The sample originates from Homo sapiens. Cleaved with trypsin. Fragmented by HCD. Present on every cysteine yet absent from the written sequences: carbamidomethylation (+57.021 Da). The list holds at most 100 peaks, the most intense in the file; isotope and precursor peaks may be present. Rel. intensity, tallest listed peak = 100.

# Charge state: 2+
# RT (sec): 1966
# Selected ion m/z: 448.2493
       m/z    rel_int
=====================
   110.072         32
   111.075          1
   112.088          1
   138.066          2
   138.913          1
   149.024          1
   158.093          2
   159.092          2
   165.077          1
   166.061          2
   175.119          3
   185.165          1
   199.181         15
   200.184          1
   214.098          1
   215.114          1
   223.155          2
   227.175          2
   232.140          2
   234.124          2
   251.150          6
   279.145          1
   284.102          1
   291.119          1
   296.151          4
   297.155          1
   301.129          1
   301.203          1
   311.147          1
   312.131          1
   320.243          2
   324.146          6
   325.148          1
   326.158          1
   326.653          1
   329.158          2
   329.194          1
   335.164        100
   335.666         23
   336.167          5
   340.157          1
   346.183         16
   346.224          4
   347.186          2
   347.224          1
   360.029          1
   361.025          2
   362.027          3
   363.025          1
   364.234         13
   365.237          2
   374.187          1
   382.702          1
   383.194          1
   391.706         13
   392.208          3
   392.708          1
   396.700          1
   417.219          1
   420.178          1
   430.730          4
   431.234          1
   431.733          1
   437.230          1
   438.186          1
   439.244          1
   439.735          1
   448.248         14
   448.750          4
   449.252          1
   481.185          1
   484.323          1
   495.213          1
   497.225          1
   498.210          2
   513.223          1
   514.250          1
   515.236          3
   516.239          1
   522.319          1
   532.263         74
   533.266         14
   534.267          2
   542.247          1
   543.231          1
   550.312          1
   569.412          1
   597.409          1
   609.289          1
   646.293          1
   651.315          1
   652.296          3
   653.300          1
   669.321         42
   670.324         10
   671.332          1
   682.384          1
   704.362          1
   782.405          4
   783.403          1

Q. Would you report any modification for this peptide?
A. Nope.

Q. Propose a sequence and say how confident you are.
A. LLHWNGR
Estimated confidence: 0.99

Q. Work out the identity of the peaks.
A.
110.072,immonium H
111.075,immonium H M+1
112.088,immonium R-NH3
158.093,y1-NH3
159.092,immonium W
175.119,y1
199.181,a2
200.184,a2 M+1
215.114,y2-NH3
223.155,internal LH-CO
227.175,b2
232.140,y2
251.150,internal LH
296.151,internal HW-CO
297.155,internal HW-CO M+1
301.129,internal WN
324.146,internal HW
325.148,internal HW M+1
326.653,y5-NH3++
329.158,y3-NH3
335.164,y5++
335.666,y5++ M+1
336.167,y5++ M+2
346.183,y3
346.224,b3-H2O
347.186,y3 M+1
347.224,b3-H2O M+1
364.234,b3
365.237,b3 M+1
383.194,y6-NH3++
391.706,y6++
392.208,y6++ M+1
392.708,y6++ M+2
437.230,internal LHW
438.186,internal HWN
439.244,p-H2O++
439.735,p-NH3++
448.248,p++
448.750,p++ M+1
449.252,p++ M+2
495.213,internal HWNG
514.250,y4-H2O
515.236,y4-NH3
516.239,y4-NH3 M+1
522.319,a4
532.263,y4
533.266,y4 M+1
534.267,y4 M+2
550.312,b4
652.296,y5-NH3
653.300,y5-NH3 M+1
669.321,y5
670.324,y5 M+1
671.332,y5 M+2
782.405,y6
783.403,y6 M+1

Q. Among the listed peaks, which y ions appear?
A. y1, y2, y3, y4, y5 and y6.

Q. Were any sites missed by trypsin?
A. Zero.